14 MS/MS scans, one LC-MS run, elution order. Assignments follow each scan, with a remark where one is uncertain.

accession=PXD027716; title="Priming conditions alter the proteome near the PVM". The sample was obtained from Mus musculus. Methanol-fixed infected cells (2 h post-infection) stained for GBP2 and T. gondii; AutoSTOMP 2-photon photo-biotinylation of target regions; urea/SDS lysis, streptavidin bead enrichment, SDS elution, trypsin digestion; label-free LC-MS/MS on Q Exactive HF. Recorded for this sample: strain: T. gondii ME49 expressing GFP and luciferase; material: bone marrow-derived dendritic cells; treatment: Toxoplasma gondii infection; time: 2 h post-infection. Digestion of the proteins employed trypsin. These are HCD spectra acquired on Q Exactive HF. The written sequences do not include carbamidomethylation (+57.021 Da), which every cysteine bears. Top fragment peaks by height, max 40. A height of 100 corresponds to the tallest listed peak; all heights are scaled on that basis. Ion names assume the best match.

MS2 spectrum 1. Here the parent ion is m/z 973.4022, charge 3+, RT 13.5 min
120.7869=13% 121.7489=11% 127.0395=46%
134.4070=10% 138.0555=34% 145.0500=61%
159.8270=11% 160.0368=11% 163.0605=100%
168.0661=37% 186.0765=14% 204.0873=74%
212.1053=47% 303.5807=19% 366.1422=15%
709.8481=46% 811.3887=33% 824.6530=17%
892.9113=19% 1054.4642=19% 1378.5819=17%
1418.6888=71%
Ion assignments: nothing assigned
Interpretation: unknown

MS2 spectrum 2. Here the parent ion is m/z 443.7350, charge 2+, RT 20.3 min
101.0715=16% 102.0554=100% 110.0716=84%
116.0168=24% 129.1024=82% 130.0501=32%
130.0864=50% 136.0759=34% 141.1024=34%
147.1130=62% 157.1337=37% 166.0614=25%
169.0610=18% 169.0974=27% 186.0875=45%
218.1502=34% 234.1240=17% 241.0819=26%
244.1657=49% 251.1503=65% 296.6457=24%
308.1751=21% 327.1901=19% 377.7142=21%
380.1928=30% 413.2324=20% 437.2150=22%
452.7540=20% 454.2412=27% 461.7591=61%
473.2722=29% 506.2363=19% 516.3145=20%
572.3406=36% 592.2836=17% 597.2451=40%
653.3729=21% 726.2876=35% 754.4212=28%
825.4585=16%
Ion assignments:
- Q immonium, 101.0715
- a1, 102.0554
- y1-H2O, 129.1024
- b1, 130.0501
- y1-NH3, 130.0864
- y1, 147.1130
- b2-H2O, 169.0610
- y2, 244.1657
- y4, 473.2722
- y5, 572.3406
Interpretation: [+42.0106]-SGQVTQPK (prob. 0.90)

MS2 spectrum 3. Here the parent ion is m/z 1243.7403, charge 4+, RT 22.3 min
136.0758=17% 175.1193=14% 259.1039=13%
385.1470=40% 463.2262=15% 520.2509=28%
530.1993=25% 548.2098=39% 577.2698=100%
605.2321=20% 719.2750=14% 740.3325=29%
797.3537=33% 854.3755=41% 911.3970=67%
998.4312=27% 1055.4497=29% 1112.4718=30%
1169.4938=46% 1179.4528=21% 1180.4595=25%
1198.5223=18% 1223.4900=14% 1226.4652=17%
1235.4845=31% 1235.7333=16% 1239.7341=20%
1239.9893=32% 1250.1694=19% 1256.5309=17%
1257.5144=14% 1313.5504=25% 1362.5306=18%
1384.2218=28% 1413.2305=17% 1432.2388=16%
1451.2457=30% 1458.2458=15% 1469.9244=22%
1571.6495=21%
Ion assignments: nothing assigned
Interpretation: no confident match

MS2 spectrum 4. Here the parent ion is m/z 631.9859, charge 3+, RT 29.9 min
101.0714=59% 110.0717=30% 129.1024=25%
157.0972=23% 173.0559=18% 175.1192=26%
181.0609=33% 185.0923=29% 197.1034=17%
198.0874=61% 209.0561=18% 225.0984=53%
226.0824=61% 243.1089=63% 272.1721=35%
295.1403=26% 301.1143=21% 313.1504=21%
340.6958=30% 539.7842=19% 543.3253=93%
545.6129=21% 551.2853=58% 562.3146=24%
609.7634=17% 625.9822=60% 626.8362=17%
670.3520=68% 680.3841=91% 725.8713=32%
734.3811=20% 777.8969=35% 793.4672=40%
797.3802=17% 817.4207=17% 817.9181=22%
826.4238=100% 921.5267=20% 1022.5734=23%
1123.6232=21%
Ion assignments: nothing assigned
Interpretation: no peptide assigned

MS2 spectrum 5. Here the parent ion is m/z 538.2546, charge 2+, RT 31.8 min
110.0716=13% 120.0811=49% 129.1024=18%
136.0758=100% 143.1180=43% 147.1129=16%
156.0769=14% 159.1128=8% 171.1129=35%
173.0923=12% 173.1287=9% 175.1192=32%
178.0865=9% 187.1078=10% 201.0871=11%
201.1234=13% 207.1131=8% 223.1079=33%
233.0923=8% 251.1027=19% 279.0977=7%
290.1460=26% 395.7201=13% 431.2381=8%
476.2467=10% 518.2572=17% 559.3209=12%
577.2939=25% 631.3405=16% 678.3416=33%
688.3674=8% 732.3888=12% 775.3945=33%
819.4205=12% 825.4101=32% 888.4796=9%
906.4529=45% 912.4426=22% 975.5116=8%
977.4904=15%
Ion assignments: nothing assigned
Interpretation: unidentified
A peptide near this m/z would explain some peaks: VASSTLLDDR, charge 2, m/z 538.78; its peaks: b2 171.1129, y1 175.1192, y2 290.1460, y4 518.2572, y5 631.3405, y6 732.3888, y7 819.4205, y8 906.4529, y9 977.4904

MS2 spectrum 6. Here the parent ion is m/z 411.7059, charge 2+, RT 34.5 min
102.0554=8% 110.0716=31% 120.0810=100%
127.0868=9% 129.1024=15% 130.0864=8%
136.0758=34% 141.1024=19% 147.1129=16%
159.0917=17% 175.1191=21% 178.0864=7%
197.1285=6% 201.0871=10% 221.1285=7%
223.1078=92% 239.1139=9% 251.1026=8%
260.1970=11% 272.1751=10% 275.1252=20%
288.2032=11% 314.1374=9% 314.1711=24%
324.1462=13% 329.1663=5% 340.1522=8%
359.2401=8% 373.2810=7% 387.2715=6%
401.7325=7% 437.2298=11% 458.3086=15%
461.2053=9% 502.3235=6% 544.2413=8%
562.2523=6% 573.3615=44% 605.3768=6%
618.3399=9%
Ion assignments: nothing assigned
Interpretation: no peptide assigned

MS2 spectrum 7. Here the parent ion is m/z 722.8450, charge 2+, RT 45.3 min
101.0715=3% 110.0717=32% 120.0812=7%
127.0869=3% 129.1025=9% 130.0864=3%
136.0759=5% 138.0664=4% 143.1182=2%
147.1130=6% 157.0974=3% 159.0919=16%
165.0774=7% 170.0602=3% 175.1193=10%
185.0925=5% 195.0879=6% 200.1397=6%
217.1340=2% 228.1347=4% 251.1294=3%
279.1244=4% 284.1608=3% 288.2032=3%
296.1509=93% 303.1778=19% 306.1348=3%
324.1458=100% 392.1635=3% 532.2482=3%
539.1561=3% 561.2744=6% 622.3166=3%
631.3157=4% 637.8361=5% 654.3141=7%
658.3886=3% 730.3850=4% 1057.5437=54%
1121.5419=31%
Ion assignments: nothing assigned
Interpretation: no reliable match

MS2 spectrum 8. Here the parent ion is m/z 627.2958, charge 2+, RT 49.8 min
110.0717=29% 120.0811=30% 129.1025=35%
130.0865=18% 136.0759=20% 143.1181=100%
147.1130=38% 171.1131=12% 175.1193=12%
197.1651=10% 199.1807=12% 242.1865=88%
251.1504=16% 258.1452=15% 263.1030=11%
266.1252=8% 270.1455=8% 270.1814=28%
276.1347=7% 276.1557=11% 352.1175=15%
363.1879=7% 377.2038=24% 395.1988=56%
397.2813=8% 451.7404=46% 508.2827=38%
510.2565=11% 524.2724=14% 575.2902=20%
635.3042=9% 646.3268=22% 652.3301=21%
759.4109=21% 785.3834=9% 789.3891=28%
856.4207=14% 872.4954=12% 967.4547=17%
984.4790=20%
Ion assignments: nothing assigned
Interpretation: none found

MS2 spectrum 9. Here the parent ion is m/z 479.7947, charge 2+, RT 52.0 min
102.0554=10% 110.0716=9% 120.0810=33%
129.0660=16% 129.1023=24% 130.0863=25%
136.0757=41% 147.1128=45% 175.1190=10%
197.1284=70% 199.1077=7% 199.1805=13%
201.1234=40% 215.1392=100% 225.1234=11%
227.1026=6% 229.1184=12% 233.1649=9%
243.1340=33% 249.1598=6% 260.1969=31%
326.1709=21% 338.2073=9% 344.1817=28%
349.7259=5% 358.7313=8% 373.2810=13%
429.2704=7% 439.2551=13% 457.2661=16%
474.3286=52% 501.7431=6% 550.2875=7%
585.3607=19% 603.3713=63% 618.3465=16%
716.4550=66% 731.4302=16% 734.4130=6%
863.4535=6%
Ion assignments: nothing assigned
Interpretation: not identified

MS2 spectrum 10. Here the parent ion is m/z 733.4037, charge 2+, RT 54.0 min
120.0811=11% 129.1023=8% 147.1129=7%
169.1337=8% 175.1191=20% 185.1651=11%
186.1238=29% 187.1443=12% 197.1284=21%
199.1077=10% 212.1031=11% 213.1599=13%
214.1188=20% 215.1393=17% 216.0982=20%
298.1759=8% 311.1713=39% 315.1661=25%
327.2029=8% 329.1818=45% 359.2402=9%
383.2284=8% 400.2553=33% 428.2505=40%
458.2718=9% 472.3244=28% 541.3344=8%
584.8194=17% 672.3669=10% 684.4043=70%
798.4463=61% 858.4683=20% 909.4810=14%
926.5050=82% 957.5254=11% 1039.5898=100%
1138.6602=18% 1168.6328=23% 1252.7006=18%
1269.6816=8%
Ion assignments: nothing assigned
Interpretation: not identified

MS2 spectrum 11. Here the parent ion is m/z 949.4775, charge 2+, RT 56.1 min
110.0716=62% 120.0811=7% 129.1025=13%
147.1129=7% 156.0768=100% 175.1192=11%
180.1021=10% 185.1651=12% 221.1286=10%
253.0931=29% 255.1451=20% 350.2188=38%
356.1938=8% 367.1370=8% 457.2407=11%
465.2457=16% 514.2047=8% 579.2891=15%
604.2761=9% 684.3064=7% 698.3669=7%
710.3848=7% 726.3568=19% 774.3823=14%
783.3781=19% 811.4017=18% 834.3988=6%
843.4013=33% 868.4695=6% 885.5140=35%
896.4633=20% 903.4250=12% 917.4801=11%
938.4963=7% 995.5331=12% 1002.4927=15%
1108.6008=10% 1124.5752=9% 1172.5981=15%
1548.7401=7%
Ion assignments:
- H immonium, 110.0716
- a2, 129.1025
- y1, 175.1192
- y5, 604.2761
- y7, 774.3823
- p-CH4SO++, 917.4801
- b11, 1124.5752
Interpretation: VGSIGHKM[+15.9949]NLAGIDQEGR (prob. 0.15); SERSIVDTNGIM[+15.9949]VFGTR (prob. 0.10)
The evidence is split between these peptides.

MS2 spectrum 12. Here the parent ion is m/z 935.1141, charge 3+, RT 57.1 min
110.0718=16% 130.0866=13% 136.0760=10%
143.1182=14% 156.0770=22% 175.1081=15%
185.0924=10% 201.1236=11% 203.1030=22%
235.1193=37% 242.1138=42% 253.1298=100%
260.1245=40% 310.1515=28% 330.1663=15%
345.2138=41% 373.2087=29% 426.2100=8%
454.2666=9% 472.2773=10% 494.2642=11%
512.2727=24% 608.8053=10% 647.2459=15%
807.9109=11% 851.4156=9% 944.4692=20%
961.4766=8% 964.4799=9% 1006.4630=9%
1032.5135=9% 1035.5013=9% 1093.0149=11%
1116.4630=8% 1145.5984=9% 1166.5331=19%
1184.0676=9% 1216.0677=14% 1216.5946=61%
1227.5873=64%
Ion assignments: nothing assigned
Interpretation: unidentified

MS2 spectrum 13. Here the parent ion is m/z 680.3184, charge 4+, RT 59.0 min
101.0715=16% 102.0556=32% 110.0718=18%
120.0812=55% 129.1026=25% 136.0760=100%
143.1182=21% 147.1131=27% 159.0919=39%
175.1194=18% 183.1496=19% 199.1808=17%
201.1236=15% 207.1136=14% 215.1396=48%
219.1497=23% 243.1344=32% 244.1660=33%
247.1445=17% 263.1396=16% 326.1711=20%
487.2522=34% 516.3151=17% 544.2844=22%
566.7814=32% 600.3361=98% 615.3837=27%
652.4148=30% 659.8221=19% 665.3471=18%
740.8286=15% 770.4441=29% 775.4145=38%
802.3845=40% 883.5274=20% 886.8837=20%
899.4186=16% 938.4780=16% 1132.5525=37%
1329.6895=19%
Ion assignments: nothing assigned
Interpretation: unidentified

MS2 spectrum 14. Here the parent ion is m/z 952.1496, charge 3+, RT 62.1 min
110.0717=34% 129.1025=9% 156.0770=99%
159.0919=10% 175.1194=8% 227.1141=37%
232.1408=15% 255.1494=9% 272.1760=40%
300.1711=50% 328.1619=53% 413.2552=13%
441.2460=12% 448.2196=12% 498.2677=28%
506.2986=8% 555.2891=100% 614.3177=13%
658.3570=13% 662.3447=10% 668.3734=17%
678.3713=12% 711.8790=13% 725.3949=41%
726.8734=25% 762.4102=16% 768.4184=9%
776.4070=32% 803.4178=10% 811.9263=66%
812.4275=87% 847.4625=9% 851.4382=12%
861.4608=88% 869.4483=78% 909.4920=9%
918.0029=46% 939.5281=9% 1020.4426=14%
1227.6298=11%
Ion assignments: nothing assigned
Interpretation: no reliable match